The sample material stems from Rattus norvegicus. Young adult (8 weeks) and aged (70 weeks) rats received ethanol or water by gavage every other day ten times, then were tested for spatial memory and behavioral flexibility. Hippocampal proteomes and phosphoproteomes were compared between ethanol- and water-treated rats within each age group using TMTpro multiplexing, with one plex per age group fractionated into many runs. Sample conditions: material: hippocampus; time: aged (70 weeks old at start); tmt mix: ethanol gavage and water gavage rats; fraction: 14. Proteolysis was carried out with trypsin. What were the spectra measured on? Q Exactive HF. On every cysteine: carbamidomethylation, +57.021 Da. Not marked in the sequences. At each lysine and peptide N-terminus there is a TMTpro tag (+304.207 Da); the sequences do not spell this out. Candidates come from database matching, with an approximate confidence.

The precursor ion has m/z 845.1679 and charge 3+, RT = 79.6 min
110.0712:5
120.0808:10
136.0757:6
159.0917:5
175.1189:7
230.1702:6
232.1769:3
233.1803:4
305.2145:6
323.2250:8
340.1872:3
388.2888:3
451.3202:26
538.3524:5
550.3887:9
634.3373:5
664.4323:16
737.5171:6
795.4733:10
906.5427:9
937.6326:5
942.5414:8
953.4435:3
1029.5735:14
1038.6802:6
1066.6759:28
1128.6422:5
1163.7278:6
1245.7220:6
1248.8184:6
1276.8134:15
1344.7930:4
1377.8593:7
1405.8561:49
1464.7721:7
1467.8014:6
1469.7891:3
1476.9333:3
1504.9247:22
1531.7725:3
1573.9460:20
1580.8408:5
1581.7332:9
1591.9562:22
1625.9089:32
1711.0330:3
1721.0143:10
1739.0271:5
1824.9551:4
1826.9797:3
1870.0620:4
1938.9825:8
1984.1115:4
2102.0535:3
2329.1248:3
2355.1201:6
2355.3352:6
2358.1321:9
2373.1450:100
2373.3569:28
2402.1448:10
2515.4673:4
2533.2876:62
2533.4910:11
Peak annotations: 451.3202 is y1+ +K, 550.3887 is y2+ +V, 664.4323 is y3+ +N, 795.4733 is y4+ +M, 942.5414 is y5+ +F, 1029.5735 is y6+ +S, 1128.6422 is y7+ +V, 737.5171 is b1+ +K, 937.6326 is b3+ +LS, 1066.6759 is b4+ +E, 1163.7278 is b5+ +P, 1276.8134 is b6+ +L, 1405.8561 is b7+ +E, 1504.9247 is b8+ +V, 1591.9562 is b9+ +S, 1739.0271 is b10+ +F, 1870.0620 is b11+ +M, 1984.1115 is b12+ +N, 1573.9460 is b9-H2O+, 1721.0143 is b10-H2O+, 1038.6802 is a4+, 1248.8184 is a6+, 1377.8593 is a7+, 1476.9333 is a8+, 1711.0330 is a10+, 2533.4910 is precursor+, 340.1872 is internal-EPL, 120.0808 is imm(F), 305.2145 is cleaved tag
Proposed peptides: {"KLSEPLEVSFMNVK": "high, 99%"}
Calculated monoisotopic mass: 2532.4807 Da
Mass error: +0.5 ppm
Explained intensity: 47%
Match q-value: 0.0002
Precursor neutral mass: 2532.482 Da